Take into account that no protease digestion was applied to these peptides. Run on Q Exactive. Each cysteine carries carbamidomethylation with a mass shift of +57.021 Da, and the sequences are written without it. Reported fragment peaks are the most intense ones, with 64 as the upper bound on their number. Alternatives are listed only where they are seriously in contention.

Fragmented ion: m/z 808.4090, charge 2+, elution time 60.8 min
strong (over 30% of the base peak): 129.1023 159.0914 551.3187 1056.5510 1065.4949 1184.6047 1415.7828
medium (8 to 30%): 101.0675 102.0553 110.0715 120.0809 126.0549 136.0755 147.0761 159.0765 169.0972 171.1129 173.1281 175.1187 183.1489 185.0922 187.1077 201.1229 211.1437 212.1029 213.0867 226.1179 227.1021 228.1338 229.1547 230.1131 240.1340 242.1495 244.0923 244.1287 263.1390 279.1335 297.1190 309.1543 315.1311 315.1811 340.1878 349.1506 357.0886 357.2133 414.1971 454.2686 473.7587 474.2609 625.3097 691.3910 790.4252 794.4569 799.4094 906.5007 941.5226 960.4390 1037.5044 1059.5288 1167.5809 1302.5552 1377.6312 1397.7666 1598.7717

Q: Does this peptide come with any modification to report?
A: Negative.

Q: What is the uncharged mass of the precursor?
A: The calculation (m/z − 1.00728) × 2 returns 1614.803 Da.

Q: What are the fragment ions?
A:
357.21 y3
454.27 y4
551.32 y5
794.46 y7
941.52 y8
1056.55 y9
1184.60 y10
159.08 b2
1065.49 b10
242.15 y2-H2O
340.19 y3-NH3
1167.58 y10-NH3
315.13 b4-H2O
414.20 b5-H2O
1037.50 a10
799.41 prec-H2O++
120.08 Imm-F

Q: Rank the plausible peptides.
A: ASSSVQDFSRPPPQL
Confidence: 0.99
Next best: nothing close

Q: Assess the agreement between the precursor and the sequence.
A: Theory gives m/z 808.4074; the error is then +2.0 ppm.

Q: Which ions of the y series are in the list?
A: y3, y4, y5, y7, y8, y9 and y10.